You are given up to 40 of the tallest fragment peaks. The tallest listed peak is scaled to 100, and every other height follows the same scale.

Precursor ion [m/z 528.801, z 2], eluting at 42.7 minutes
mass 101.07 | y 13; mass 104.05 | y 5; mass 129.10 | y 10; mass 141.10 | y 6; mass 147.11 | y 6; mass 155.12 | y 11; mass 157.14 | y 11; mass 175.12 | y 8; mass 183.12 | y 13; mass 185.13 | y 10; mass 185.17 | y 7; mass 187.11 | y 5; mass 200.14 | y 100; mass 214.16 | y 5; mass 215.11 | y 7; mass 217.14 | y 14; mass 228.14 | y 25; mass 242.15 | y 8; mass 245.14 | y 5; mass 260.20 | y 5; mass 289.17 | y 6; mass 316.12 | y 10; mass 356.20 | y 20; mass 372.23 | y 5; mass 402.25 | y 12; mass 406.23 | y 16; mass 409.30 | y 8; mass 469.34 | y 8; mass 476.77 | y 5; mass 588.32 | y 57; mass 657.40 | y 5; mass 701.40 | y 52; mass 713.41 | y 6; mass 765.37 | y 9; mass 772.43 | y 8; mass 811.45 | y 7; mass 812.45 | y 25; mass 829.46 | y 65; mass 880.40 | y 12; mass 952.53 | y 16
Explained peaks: {"175.12": "y(1)", "289.17": "y(2)", "402.25": "y(3)", "588.32": "y(5)", "701.40": "y(6)", "829.46": "y(7)", "228.14": "b(2)", "356.20": "b(3)", "811.45": "y(7)-18", "406.23": "y(7)-18^2", "200.14": "a(2)", "214.16": "int(IQ-28)", "242.15": "int(IQ)", "101.07": "imm(Q)"}
Best match: NIQLGELNR
Chance of being right: 0.99
Modifications: none
Calculated mass: 1055.5724 Da
Matched intensity: 63%
Cleavages seen: 6 of 8
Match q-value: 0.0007
Protein: Tagatose-6-phosphate kinase (pfkB, A0A7Z8CY49)
Position in protein: 19-27
Protein's organism: Carnobacterium divergens
Measured neutral mass: 1055.587 Da

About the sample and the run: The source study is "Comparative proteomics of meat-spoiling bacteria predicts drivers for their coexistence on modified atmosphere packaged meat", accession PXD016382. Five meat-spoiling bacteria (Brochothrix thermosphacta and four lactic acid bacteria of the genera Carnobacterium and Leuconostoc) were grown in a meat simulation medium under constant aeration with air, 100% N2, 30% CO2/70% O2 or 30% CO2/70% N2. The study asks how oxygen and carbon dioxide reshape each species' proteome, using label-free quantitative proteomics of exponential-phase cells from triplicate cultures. Protease used: trypsin. Fragmentation by HCD; spectra measured on Q Exactive HF-X.